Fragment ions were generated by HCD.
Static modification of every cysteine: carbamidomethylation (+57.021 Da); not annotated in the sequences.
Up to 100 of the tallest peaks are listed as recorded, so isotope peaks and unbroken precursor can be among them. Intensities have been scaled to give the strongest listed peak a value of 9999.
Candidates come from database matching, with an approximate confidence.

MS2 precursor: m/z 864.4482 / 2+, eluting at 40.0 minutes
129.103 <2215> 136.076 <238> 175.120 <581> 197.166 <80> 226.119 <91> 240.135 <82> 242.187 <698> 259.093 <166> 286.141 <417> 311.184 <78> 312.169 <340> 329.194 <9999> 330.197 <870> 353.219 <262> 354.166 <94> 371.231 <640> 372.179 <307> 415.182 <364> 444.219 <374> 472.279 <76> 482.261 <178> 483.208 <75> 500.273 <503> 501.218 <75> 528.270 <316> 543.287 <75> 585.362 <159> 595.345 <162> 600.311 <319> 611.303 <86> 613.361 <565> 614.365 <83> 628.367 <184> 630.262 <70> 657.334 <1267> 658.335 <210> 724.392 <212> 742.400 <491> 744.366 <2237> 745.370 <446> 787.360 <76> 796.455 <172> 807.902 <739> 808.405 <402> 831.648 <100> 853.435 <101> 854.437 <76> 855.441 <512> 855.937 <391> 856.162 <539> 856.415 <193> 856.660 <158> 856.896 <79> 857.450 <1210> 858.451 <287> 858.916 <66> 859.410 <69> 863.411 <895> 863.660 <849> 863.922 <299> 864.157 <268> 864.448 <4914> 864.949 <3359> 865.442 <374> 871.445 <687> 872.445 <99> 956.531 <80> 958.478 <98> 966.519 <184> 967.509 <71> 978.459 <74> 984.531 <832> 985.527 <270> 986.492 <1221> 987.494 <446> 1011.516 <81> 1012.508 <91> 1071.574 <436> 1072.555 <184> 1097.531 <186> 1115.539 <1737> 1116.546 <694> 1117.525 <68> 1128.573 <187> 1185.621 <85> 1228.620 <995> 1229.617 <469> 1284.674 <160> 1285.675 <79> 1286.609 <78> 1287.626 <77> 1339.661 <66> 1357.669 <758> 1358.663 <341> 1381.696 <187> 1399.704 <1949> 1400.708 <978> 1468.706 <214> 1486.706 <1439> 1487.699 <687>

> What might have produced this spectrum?
LKEELEELSGGVDPGR (0.99)

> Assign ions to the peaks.
175.120 is y1, 242.187 is b2, 259.093 is internal EE, 311.184 is y3-H2O, 312.169 is y3-NH3, 329.194 is y3, 330.197 is y3 M+1, 353.219 is b3-H2O, 354.166 is internal EEL-H2O, 371.231 is b3, 372.179 is internal EEL, 444.219 is y4, 472.279 is a4, 482.261 is b4-H2O, 500.273 is b4, 501.218 is internal EELE, 543.287 is y5, 585.362 is a5, 595.345 is b5-H2O, 600.311 is y6, 613.361 is b5, 614.365 is b5 M+1, 657.334 is y7, 658.335 is y7 M+1, 724.392 is b6-H2O, 742.400 is b6, 744.366 is y8, 745.370 is y8 M+1, 807.902 is y15(2+), 808.405 is y15(2+) M+1, 853.435 is b7-H2O, 854.437 is b7-H2O M+1, 855.441 is prec-H2O(2+), 855.937 is prec-H2O(2+) M+1, 857.450 is y9, 858.451 is y9 M+1, 864.448 is prec(2+), 864.949 is prec(2+) M+1, 871.445 is b7, 872.445 is b7 M+1, 956.531 is a8, 966.519 is b8-H2O, 967.509 is b8-NH3, 984.531 is b8, 985.527 is b8 M+1, 986.492 is y10, 987.494 is y10 M+1, 1097.531 is y11-H2O, 1115.539 is y11, 1116.546 is y11 M+1, 1128.573 is b10, 1228.620 is y12, 1229.617 is y12 M+1, 1284.674 is b12, 1285.675 is b12 M+1, 1339.661 is y13-H2O, 1357.669 is y13, 1358.663 is y13 M+1, 1381.696 is b13-H2O, 1399.704 is b13, 1400.708 is b13 M+1, 1468.706 is y14-H2O, 1486.706 is y14, 1487.699 is y14 M+1

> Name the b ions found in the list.
b2, b3, b4, b5, b6, b7, b8, b10, b12 and b13.